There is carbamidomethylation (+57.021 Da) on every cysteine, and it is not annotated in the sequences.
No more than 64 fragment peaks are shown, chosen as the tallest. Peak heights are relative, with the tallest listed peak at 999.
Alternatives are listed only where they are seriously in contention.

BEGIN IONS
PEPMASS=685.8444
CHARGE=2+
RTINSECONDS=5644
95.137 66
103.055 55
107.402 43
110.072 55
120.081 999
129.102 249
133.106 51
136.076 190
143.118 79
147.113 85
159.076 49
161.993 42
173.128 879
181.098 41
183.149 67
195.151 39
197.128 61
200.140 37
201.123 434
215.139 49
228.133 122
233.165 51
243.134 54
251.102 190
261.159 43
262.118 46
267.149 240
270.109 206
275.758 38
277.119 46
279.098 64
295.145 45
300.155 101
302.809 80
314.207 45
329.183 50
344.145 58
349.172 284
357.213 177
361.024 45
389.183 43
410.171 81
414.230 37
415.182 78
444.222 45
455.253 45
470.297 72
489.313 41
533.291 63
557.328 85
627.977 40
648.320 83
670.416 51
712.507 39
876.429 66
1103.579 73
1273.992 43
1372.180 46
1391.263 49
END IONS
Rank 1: SIFFDIDAISDK
P(correct): 99%
Mass error: -1.7 ppm
Backbone bonds with an ion: 6 of 11
Protein's organism: Saccharomyces cerevisiae
Marked peaks: [(120.081, "imm. F"), (173.128, "a2"), (201.123, "b2"), (349.172, "y3"), (129.102, "y1-H2O"), (267.149, "int(FF-CO)"), (300.155, "int(IDA)"), (147.113, "y1"), (648.320, "y6"), (410.171, "int(FFD)"), (415.182, "int(DIDA)"), (876.429, "y8"), (533.291, "y5"), (344.145, "int(DID)"), (233.165, "int(IF-CO)"), (295.145, "int(FF)"), (261.159, "int(IF)")]

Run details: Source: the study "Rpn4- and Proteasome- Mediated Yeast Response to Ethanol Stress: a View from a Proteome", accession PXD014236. Derived from Saccharomyces cerevisiae. Experimental condition: medium: YPD. The proteins were cleaved with trypsin. The data come from Q Exactive HF.